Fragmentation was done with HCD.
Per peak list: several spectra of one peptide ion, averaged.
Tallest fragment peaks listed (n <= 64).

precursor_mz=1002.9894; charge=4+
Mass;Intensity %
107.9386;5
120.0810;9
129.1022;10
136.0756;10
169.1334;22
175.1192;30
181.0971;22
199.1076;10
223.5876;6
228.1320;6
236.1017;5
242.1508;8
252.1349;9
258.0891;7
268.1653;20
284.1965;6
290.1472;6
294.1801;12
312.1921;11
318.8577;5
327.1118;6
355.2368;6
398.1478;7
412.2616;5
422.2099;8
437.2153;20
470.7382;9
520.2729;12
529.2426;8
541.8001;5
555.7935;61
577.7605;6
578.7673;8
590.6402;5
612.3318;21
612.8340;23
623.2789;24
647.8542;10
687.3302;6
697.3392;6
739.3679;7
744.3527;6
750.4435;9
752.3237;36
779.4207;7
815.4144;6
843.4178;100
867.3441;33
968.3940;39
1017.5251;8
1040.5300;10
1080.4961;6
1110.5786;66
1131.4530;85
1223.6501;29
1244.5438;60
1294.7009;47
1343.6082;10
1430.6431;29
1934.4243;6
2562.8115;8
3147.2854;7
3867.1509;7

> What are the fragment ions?
120.0810 [immonium F], 136.0756 [immonium Y], 175.1192 [y1], 181.0971 [int(PT-H2O)], 199.1076 [int(PT)], 258.0891 [int(PC(+57.02))], 268.1653 [int(PVA)], 284.1965 [int(VAI)], 290.1472 [y2], 294.1801 [int(PTI-H2O)], 312.1921 [int(PTI)], 355.2368 [int(VAIA)], 422.2099 [b8^2], 437.2153 [y3], 470.7382 [b9^2], 520.2729 [b10^2], 529.2426 [int(PC(+57.02)SAL)], 555.7935 [b11^2], 612.3318 [b12^2], 612.8340 [b12^2 13C], 623.2789 [y5], 647.8542 [b13^2], 687.3302 [b6], 744.3527 [b7], 752.3237 [y6], 779.4207 [b8-CH4SO], 815.4144 [a8], 843.4178 [b8], 867.3441 [y7], 968.3940 [y8], 1110.5786 [b11], 1131.4530 [y9], 1223.6501 [b12], 1244.5438 [y10], 1294.7009 [b13], 1343.6082 [y11], 1430.6431 [y12]

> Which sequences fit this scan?
ALAHFM(+15.99)GVPVAIAPTIASTDAPC(+57.02)SALSVIYTDEGEFDR (prob. 99%)

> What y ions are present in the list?
y1, y2, y3, y5, y6, y7, y8, y9, y10, y11 and y12.